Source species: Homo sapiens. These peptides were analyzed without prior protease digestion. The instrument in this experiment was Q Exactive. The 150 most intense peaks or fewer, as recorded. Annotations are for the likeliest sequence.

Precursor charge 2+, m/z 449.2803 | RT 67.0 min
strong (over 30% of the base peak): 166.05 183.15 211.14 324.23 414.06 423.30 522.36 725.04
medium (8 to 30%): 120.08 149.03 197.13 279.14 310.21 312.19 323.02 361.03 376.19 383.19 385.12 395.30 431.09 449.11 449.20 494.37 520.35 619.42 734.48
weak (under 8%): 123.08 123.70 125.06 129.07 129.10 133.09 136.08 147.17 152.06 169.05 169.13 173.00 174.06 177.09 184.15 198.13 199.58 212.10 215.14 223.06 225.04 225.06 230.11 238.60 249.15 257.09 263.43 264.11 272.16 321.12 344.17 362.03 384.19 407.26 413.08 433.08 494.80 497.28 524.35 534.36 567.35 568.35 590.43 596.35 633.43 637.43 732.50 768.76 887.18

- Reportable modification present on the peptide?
  Yes. What should be reported: oxidation on M8.

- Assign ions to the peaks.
  166.05 [y1], 169.13 [a2], 197.13 [b2], 198.13 [b2 13C], 215.14 [y2-CH4SO], 279.14 [y2], 310.21 [b3], 312.19 [y3-CH4SO], 324.23 [int. PII], 376.19 [y3], 395.30 [a4], 423.30 [b4], 494.37 [a5], 520.35 [int. PIIVP], 522.36 [b5], 524.35 [y5-CH4SO], 619.42 [b6], 633.43 [int. PIIVPI], 637.43 [y6-CH4SO], 732.50 [b7], 734.48 [y7-CH4SO]

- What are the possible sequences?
  - VPIIVPIM[+15.9949] [almost certain]

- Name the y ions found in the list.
  y1, y2 and y3.